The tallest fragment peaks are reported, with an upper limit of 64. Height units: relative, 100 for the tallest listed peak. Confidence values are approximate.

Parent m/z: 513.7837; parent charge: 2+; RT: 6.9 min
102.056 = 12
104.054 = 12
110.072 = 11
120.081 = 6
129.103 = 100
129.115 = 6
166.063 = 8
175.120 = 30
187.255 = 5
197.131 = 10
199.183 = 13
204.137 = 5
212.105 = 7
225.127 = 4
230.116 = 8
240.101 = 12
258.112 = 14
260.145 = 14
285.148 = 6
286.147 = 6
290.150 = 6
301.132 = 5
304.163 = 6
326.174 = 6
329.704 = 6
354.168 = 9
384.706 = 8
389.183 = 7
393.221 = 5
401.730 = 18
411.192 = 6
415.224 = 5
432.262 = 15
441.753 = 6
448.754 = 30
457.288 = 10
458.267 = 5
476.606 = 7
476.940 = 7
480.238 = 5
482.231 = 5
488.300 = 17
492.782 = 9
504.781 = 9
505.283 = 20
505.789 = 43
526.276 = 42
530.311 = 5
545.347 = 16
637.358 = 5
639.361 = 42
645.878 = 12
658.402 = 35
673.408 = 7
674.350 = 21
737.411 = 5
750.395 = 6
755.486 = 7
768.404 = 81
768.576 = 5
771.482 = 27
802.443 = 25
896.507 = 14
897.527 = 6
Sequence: [Gln->pyro-Glu]-QLEQIKER (99%)
PTMs: cyclisation to pyroglutamate on the N-terminus
Elemental formula: C44H75N13O15
Precursor error: +2.2 ppm
Bond coverage: 7 of 7
Protein: Phosphoenolpyruvate-protein phosphotransferase (DEACI_0757, A0A8S0XV93)
Position in protein: 50-57
Species: Acididesulfobacillus acetoxydans
Observed mass: 1025.553 Da
Interpreted peaks:
| m/z | ion |
|---|---|
| 102.056 | E immonium |
| 129.115 | R immonium |
| 175.120 | y1+ |
| 197.131 | a2+ |
| 225.127 | b2+ |
| 286.147 | y2-H2O+ |
| 304.163 | y2+ |
| 326.174 | a3+ |
| 354.168 | b3+ |
| 393.221 | y6-NH3++ |
| 401.730 | y6++ |
| 415.224 | y3-NH3+ |
| 432.262 | y3+ |
| 458.267 | y7++ |
| 482.231 | b4+ |
| 504.781 | p-H2O++ |
| 505.283 | p-NH3++ |
| 545.347 | y4+ |
| 673.408 | y5+ |
| 802.443 | y6+ |
| 897.527 | y7-H2O+ |
Probable second peptide in the scan: MKEIHVDR/2 at m/z 514.27, with b2+ 260.145, y2+ 290.150, y4+ 526.276, y5+ 639.361, y6+ 768.404, y7+ 896.507

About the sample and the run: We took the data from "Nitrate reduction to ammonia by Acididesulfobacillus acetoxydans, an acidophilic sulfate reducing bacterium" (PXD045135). The sample was sourced from Acididesulfobacillus acetoxydans. The sample: strain: DSM 29876; material: cells; medium: anoxic basal medium with glycerol and yeast extract; time: mid-exponential phase; treatment: nitrate as electron acceptor (20 mM nitrate). The protease used was trypsin. Instrument = Orbitrap Exploris 480; fragmentation = HCD.